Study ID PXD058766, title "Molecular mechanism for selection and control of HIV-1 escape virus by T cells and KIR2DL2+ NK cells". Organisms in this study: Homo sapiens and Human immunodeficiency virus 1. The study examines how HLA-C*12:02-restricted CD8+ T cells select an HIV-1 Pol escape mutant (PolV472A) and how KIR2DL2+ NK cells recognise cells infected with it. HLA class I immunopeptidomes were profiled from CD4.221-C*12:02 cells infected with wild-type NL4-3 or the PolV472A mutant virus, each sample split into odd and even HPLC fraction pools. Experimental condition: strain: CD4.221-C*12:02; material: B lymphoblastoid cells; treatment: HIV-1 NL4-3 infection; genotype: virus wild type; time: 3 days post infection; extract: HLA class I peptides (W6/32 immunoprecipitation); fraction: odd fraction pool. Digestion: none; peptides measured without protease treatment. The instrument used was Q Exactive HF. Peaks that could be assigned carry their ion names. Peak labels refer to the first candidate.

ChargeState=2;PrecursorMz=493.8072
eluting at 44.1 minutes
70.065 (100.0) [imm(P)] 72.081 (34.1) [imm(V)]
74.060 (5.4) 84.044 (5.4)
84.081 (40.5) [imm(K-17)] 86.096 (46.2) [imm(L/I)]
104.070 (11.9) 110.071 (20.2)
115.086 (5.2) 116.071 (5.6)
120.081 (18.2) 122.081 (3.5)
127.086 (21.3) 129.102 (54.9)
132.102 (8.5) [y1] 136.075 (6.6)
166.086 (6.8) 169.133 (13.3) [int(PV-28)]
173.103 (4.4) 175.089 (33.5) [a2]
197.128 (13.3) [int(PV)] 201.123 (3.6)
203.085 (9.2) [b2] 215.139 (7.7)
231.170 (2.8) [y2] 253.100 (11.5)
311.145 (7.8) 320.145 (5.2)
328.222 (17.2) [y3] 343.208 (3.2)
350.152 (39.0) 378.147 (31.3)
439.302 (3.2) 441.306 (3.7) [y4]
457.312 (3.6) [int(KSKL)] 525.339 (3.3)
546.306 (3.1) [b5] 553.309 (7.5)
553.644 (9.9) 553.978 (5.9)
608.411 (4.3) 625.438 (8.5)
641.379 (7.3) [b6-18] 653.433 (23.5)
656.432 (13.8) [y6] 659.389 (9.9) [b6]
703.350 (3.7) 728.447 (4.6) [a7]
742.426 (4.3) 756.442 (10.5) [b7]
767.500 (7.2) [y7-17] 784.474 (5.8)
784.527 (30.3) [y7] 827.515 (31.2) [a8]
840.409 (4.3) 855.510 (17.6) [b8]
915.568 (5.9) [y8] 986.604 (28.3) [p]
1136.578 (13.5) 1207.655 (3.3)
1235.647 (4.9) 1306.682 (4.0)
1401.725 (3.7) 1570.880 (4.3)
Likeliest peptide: AMKSKLPVL
Match probability: 0.99
Mods: none; Molecular formula: C45H83N11O11S; Error: +0.4 ppm; Bond coverage: 7 of 8; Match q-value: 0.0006; Protein match: Serine/threonine/tyrosine-interacting protein (STYX, Q8WUJ0); Protein positions: 44-52; Taxon: Homo sapiens; Order not fixed by the main ion series: S4-K5